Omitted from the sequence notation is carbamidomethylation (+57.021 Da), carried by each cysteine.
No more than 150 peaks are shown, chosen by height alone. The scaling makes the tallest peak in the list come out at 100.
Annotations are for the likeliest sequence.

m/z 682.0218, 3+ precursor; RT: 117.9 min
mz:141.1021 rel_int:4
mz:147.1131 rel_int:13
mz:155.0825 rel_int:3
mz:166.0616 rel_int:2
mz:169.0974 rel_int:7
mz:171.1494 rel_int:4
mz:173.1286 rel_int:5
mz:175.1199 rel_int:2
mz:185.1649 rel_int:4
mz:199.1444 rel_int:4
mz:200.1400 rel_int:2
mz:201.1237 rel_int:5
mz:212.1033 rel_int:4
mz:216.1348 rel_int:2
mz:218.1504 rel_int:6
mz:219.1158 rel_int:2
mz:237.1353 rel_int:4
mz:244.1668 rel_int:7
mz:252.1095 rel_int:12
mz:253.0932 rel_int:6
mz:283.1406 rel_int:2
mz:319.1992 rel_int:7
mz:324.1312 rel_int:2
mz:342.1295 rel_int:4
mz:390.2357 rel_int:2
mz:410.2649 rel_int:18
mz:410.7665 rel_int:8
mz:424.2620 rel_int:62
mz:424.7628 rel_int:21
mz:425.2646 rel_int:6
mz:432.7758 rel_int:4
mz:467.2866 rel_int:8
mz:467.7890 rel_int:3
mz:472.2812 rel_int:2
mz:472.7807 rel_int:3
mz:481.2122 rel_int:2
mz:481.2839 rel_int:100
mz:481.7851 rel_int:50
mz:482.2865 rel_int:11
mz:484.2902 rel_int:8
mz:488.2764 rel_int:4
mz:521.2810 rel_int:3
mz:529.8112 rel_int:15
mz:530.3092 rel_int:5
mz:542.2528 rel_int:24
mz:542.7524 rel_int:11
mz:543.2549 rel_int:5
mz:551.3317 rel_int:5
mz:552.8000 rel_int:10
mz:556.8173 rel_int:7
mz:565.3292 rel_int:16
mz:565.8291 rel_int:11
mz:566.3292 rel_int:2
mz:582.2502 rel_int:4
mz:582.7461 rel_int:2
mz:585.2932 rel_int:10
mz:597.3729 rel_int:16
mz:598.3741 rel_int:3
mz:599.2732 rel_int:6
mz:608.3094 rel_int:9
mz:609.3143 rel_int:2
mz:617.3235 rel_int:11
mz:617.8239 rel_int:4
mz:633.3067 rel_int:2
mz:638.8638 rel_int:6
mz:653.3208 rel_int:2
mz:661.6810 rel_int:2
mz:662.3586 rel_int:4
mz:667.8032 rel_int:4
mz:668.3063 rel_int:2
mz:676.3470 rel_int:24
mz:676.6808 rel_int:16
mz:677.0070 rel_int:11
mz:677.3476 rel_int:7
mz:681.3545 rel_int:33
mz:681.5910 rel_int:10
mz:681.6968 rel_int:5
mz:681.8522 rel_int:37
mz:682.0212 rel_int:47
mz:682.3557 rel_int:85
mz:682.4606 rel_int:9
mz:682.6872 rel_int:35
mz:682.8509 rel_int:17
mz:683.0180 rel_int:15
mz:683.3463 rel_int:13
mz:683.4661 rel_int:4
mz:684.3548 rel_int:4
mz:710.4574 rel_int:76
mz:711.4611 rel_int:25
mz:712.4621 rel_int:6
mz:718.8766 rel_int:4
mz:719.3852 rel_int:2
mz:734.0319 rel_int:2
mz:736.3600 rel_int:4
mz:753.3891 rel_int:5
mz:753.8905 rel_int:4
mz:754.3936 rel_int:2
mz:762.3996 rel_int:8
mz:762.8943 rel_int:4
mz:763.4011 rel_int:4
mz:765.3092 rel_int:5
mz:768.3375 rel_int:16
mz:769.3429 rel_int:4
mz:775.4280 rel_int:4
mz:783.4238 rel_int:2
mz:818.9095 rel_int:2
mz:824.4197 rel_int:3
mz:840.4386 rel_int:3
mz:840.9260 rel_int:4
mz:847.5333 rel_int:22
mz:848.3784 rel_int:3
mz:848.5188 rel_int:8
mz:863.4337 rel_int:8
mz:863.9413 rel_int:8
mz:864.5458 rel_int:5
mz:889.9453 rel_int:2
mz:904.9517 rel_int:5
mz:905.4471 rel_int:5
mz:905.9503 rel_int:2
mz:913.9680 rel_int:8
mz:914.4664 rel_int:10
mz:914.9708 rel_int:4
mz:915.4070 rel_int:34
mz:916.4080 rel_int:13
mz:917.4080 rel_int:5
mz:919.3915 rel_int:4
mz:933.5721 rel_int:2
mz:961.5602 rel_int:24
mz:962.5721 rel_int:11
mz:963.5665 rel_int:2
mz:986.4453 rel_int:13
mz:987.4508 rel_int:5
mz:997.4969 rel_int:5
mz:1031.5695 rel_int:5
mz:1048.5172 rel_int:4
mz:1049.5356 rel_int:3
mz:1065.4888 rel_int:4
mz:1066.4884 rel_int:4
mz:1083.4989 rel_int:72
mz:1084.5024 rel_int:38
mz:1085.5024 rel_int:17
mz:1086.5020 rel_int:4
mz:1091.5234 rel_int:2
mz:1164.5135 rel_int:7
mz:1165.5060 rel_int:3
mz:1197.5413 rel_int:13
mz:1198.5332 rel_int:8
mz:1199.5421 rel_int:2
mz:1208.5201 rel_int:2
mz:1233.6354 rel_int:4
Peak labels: y1 = 147.1131; y2 = 218.1504; y3 = 319.1992; y4 = 390.2357; y5 = 521.2810; y6 = 608.3094; y7 = 768.3375; y8 = 915.4070; y9 = 986.4453; y10 = 1083.4989; y10++ = 542.2528; y11 = 1197.5413; y11++ = 599.2732; y12++ = 667.8032; b4 = 484.2902; b5 = 597.3729; b6 = 710.4574; b7++ = 424.2620; b8 = 961.5602; b8++ = 481.2839; b9++ = 529.8112; b10++ = 565.3292; b11++ = 638.8638; b12++ = 718.8766; b13++ = 762.3996; b15++ = 863.4337; y2-H2O = 200.1400; y2-NH3 = 201.1237; y10-H2O = 1065.4888; b8-H2O++ = 472.2812; b10-NH3++ = 556.8173; b13-H2O++ = 753.3891; b14-H2O++ = 818.9095; b16-H2O++ = 904.9517; a6 = 682.4606; p-NH3+++ = 676.3470; p+++ = 682.0212; internal PA-CO = 141.1021; internal PA = 169.0974; internal NP = 212.1033; internal HN = 252.1095; internal NPA = 283.1406; b7++ 13C = 424.7628; b7++ 13C2 = 425.2646; b8++ 13C = 481.7851; b8++ 13C2 = 482.2865; b9++ 13C = 530.3092; y10++ 13C = 542.7524; y10++ 13C2 = 543.2549; b10++ 13C = 565.8291; b10++ 13C2 = 566.3292; b5 13C = 598.3741; y6 13C = 609.3143; y12++ 13C = 668.3063; p-NH3+++ 13C = 676.6808; p+++ 13C = 682.3557; p+++ 13C2 = 682.6872; p+++ 13C3 = 683.0180; b6 13C = 711.4611; b6 13C2 = 712.4621; b13-H2O++ 13C = 753.8905; b13-H2O++ 13C2 = 754.3936; b13++ 13C = 762.8943; b13++ 13C2 = 763.4011; y7 13C = 769.3429; b15++ 13C = 863.9413; b16-H2O++ 13C = 905.4471; b16-H2O++ 13C2 = 905.9503; y8 13C = 916.4080; y8 13C2 = 917.4080; b8 13C = 962.5721; y9 13C = 987.4508; y10-H2O 13C = 1066.4884; y10 13C = 1084.5024; y10 13C2 = 1085.5024; y10 13C3 = 1086.5020
ID: VRVELLHNPAFCSMATAK, near certain
Modifications: only the fixed ones
Formula: C89H146N26O25S2
Theoretical neutral mass: 2043.0394 Da
Matched intensity: 72%
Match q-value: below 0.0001
Protein: Complement C3 (C3, P01027)
Residues: 862-879
Taxon: Mus musculus
Residues the ladder does not order: V1-E4

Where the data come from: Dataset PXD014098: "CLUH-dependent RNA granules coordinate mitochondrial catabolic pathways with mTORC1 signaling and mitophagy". organism=Mus musculus. Sample details: material: primary hepatocytes; genotype: liver-specific Cluh knockout. Proteins were cut into peptides with trypsin. These are HCD spectra acquired on Q Exactive.